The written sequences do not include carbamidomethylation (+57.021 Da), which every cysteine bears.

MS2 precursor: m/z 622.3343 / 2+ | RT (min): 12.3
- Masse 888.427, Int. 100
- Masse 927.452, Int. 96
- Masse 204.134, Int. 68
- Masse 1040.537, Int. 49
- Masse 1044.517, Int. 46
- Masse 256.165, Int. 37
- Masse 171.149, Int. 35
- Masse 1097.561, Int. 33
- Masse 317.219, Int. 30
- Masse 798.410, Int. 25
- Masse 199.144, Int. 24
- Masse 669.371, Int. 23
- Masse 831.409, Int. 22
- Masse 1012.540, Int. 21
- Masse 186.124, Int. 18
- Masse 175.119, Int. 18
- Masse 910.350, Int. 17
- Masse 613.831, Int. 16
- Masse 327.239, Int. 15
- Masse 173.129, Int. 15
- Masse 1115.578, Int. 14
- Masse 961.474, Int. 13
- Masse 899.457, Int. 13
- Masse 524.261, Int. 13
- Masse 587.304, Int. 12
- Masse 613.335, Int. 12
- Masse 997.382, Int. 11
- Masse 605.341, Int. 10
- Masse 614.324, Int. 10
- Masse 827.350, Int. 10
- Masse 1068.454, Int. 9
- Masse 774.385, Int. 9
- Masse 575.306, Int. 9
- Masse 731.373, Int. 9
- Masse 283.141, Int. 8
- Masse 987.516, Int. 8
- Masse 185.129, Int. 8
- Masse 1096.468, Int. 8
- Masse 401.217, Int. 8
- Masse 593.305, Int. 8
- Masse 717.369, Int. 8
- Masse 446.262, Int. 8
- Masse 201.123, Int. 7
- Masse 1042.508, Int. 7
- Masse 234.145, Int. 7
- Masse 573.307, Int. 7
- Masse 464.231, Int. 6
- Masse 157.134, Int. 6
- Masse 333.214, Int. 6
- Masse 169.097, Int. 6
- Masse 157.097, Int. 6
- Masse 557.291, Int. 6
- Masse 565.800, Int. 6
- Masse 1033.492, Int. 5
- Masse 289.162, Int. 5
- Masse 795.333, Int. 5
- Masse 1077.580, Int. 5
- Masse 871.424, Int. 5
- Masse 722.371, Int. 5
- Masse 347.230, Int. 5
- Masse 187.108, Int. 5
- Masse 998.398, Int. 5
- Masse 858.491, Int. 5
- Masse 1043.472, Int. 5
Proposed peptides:
#1 LAVRNDEELGK: 99%
Modifications: none
Theoretical neutral mass: 1242.6568 Da
Intensity explained: 44%
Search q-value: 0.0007
Precursor neutral mass: 1242.654 Da
Fragment matches: 157.134 a2, 185.129 b2, 186.124 y2-H2O, 187.108 y2-NH3, 204.134 y2, 317.219 y3, 446.262 y4, 464.231 b8^2, 557.291 y5-H2O, 565.800 y10^2, 575.306 y5, 613.335 prec-H2O^2, 613.831 prec-NH3^2, 669.371 b6, 798.410 b7, 899.457 a8, 927.452 b8, 1012.540 a9, 1040.537 b9, 1042.508 y9-NH3, 1097.561 b10

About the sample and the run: The sample under study is from Nicotiana benthamiana. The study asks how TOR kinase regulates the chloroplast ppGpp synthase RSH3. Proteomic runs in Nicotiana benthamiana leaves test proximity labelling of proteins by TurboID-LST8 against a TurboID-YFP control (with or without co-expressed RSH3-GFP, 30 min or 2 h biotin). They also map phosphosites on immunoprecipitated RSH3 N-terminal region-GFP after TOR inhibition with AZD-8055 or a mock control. Experimental condition: material: leaf; treatment: vehicle (DMSO). The digestion used trypsin. The mass spectrometer used was Q Exactive, with HCD as the fragmentation method.